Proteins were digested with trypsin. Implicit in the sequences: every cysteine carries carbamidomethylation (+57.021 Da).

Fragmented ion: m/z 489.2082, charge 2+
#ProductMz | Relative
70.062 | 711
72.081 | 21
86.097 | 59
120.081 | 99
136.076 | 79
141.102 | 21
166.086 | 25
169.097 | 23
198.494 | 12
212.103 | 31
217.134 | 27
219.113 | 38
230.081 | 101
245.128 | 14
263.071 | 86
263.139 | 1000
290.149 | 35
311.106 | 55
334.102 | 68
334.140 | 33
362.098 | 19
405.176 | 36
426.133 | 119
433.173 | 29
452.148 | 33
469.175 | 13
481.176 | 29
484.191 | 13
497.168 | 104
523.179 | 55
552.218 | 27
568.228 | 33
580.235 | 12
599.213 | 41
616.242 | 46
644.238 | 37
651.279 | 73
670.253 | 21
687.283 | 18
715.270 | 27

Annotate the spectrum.
120.081 → imm F
136.076 → imm Y
141.102 → int(AP-CO)
166.086 → y1+
169.097 → int(AP)
219.113 → int(AF)
245.128 → y2-H2O+
263.071 → int(M[Oxidation]D)
263.139 → y2+
290.149 → int(AFA)
311.106 → b2+
334.140 → int(DAF)
405.176 → int(DAFA)
426.133 → b3+
433.173 → b4-CH4SO+
469.175 → a4+
481.176 → int(M[Oxidation]DAF)
497.168 → b4+
580.235 → b5-CH4SO+
616.242 → a5+
644.238 → b5+
651.279 → b6-CH4SO+
687.283 → a6+
715.270 → b6+

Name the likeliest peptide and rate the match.
YM[Oxidation]DAFAPF
Confidence: 0.99
Alternative assignments: none found

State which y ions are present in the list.
y1 and y2.

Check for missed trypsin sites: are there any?
The peptide contains none.

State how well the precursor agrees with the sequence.
Calculated m/z 489.2073 implies an error of +1.8 ppm.

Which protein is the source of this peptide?
Importin-95 (SMACR_05454, A0A8S8ZI08), residues 642 to 649.